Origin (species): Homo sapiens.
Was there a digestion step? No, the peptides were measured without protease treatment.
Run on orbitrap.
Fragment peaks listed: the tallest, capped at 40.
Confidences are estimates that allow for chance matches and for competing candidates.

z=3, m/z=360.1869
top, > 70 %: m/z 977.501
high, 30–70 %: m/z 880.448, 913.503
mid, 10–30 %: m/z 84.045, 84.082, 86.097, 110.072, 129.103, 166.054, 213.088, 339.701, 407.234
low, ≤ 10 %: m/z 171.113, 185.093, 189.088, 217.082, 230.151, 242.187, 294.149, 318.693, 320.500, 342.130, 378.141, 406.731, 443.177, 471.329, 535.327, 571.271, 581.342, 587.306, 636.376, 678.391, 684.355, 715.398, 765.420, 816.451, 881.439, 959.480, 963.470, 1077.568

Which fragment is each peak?
166.054 y1, 294.149 y2, 407.234 y3, 535.327 y4, 636.376 y5, 318.693 y5²⁺, 765.420 y6, 880.448 y7, 977.501 y8, 443.177 b4, 913.503 b8, 230.151 y2-CH4SO, 471.329 y4-CH4SO, 816.451 y7-CH4SO, 171.113 a2, 185.093 internal-PD-CO, 213.088 internal-PD, 242.187 internal-KL, 342.130 internal-PDE, 571.271 internal-PDETK, 684.355 internal-PDETKL, 84.045 Imm-E-H2O, 84.082 Imm-K-NH3, 86.097 Imm-L/I

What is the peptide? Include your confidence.
#1 TPDETKLKM(ox) (99%)

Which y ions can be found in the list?
y1, y2, y3, y4, y5, y6, y7 and y8.

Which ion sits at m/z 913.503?
mz=913.503; ion=b8; description=the first 8 residues (TPDETKLK), charge 1+